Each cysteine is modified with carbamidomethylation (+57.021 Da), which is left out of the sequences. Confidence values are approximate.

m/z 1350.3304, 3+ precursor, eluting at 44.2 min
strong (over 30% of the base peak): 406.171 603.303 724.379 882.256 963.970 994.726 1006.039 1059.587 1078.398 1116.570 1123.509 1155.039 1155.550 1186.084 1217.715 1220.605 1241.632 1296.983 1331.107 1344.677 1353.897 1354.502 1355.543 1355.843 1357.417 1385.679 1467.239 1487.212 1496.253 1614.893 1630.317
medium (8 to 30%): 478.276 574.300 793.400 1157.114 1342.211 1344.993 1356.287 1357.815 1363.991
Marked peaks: y4 478.276, y11 1116.570, b4 406.171, b24^2 1241.632, b26^2 1385.679, b28-NH3^2 1487.212
Best match: YGGQPVPNFPSKLQVEPAVDTSGIQCYGPGIEGQGVFR (confidence 60%)

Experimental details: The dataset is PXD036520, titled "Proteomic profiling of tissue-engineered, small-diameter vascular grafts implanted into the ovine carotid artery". The sample was taken from Ovis aries. The proteins underwent trypsin digestion. MS used: timsTOF Pro.